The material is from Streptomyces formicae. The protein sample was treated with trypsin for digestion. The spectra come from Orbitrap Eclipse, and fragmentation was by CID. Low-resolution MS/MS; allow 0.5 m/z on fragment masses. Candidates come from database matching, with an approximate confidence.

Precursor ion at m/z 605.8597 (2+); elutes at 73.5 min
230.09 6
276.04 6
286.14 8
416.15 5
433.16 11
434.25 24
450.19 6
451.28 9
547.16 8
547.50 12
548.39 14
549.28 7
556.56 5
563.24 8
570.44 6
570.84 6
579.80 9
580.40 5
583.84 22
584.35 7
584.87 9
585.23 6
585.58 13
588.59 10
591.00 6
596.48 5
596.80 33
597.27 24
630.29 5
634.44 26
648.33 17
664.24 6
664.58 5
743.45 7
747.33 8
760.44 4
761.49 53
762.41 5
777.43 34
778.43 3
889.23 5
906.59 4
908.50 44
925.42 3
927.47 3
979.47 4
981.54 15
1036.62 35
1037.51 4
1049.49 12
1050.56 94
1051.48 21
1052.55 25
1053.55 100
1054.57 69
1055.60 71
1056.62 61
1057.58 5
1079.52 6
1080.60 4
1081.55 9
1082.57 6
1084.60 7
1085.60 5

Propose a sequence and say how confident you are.
#1 [TMTpro]-EITLFQR (0.99)

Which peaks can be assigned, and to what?
286.14 (y2-NH3+), 433.16 (y3-NH3+), 434.25 (b1+), 450.19 (y3+), 547.50 (b2+), 563.24 (y4+), 596.80 (precursor-H2O++), 630.29 (b3-H2O+), 648.33 (b3+), 743.45 (b4-H2O+), 760.44 (y6-NH3+), 761.49 (b4+), 762.41 (b4+ iso1), 777.43 (y6+), 778.43 (y6+ iso1), 908.50 (b5+), 1036.62 (b6+), 1037.51 (b6+ iso1)

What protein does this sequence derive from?
Methyltransferase domain-containing protein (KY5_4293, A0A291QC79), residues 237 to 243.